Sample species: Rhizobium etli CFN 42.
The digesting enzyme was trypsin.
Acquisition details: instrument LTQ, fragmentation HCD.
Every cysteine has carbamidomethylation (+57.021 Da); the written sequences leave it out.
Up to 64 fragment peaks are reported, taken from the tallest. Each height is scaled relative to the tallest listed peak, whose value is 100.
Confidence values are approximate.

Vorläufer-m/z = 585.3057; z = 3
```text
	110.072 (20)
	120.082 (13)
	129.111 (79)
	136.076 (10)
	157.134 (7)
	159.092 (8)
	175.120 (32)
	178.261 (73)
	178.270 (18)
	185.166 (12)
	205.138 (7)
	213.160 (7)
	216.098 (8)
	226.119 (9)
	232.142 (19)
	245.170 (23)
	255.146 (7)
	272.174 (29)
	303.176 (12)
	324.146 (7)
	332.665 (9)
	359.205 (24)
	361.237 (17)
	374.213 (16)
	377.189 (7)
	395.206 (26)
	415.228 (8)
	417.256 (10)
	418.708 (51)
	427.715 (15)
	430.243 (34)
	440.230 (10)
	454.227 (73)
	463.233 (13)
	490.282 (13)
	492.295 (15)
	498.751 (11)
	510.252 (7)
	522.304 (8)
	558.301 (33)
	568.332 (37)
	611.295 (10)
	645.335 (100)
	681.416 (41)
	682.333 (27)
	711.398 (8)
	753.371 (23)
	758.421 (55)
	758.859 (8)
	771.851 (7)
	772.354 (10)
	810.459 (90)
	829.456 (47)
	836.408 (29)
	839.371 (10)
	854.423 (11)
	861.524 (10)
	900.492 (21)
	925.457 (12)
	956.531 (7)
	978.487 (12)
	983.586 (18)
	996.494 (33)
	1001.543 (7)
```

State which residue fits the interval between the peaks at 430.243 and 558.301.
The spacing comes out at 128.058. That corresponds to glutamine (Q), residue mass 128.059.

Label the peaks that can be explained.
imm. H	110.072
imm. W	159.092
y1	175.120
internal-SQ	216.098
y2-NH3	255.146
y2	272.174
b2	324.146
b6-H2O^2	332.665
y3	359.205
b7^2	377.189
y8^2	415.228
b8-H2O^2	418.708
b8^2	427.715
y4	430.243
b9-H2O^2	454.227
b9^2	463.233
b10^2	498.751
b4	510.252
y5	558.301
b5	611.295
y6	645.335
b6	682.333
b7	753.371
y7	758.421
y8	829.456
b8-H2O	836.408
b8	854.423
y9	900.492
b9	925.457
b10-H2O	978.487
b10	996.494
y10	1001.543

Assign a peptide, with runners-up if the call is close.
HWSVTAATAALSQASPR
Confidence in the match: high
Also possible: none

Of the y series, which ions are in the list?
y1, y2, y3, y4, y5, y6, y7, y8, y9 and y10.

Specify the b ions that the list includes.
b2, b4, b5, b6, b7, b8, b9 and b10.

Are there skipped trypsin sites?
None present.